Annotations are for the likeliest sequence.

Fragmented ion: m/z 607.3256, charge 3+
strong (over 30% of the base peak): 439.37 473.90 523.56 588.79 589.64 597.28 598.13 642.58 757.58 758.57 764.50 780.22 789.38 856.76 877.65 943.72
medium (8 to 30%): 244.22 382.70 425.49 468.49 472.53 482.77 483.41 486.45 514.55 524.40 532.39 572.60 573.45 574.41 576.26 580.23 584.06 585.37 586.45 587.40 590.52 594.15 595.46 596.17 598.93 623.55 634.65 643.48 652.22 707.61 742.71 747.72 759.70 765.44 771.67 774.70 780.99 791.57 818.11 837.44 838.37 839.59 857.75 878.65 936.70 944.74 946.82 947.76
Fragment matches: y2 at 244.22; y6 at 642.58; y7 at 757.58; y8 at 856.76; y9 at 943.72; y9++ at 472.53; b6 at 707.61; b7 at 764.50; b8 at 877.65; b8++ at 439.37; b10++ at 532.39; b15++ at 789.38; b9-H2O++ at 473.90; b10-H2O++ at 523.56; b15-H2O++ at 780.22; y6 M+1 at 643.48; y7 M+1 at 758.57; b7 M+1 at 765.44; y8 M+1 at 857.75; b8 M+1 at 878.65; y9 M+1 at 944.74
Proposed peptide: HMVLPEGISVDPSTLPK (0.99)
Modifications: none
Molecular formula: C81H134N20O25S
Mass error: -0.0 ppm
Intensity explained: 51%
Backbone bonds with an ion: 7 of 16
Observed mass: 1818.955 Da
Order taken from the database: H1-E6, P12-L15, P16-K17

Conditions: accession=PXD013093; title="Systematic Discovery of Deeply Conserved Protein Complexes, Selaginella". Sample origin: Selaginella moellendorffii. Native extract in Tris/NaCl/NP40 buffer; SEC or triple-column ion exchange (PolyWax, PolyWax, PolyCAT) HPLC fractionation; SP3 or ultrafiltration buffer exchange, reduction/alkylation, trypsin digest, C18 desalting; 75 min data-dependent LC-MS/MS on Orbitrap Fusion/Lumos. Recorded for this sample: run type: fraction series; material: green tissue; extract: native protein extract, size exclusion chromatography; fraction: SEC fraction 04. Digestion protease: trypsin. The measurements were made on Orbitrap Fusion Lumos. Fragment m/z values are accurate only to about 0.5.